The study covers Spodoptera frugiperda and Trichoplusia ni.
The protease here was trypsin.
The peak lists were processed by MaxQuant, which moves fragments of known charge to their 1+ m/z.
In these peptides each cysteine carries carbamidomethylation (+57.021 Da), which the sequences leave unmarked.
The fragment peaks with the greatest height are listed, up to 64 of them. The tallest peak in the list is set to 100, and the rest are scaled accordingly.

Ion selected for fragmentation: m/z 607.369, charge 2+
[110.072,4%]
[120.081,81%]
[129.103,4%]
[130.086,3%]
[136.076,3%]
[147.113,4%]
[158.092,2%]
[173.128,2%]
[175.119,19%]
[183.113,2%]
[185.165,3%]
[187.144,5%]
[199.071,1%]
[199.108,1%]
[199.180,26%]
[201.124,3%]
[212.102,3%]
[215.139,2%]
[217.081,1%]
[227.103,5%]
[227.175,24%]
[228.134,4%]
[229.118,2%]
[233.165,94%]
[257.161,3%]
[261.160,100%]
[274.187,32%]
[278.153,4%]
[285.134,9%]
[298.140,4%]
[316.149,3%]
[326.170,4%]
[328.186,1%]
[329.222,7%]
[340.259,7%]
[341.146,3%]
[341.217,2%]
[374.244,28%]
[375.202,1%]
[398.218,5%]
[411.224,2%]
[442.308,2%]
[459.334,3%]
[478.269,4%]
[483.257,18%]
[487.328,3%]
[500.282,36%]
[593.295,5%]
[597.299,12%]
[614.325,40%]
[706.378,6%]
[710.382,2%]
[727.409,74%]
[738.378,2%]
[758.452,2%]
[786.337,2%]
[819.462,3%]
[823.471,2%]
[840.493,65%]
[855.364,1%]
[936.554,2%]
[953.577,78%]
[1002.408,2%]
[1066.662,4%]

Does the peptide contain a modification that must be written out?
No modifications to list.

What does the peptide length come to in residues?
Residues: 10.

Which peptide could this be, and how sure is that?
FLLLLNPEVR
Match confidence: secure, 99%

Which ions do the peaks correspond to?
120.08 [imm(F)]; 158.09 [y1-17]; 175.12 [y1]; 199.11 [int(PE-28)]; 199.18 [int(LL-28)]; 201.12 [int(EV-28)]; 212.10 [int(NP)]; 227.10 [int(PE)]; 227.18 [int(LL)]; 228.13 [int(LN)]; 229.12 [int(EV)]; 233.17 [a2]; 257.16 [y2-17]; 261.16 [b2]; 274.19 [y2]; 326.17 [int(PEV)]; 340.26 [int(LLL)]; 341.15 [int(NPE)]; 341.22 [int(LLN)]; 374.24 [b3]; 459.33 [a4]; 483.26 [y4-17]; 487.33 [b4]; 500.28 [y4]; 597.30 [y5-17]; 614.33 [y5]; 710.38 [y6-17]; 727.41 [y6]; 823.47 [y7-17]; 840.49 [y7]; 936.55 [y8-17]; 953.58 [y8]; 1066.66 [y9]

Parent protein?
Nuclear hormone receptor FTZ-F1 (LOC118267427, A0A9R0EIU8, Spodoptera frugiperda), residues 446 to 455; the same sequence is also encoded elsewhere (other genes: 2).

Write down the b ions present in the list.
b2, b3 and b4.

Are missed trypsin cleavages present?
No site was missed.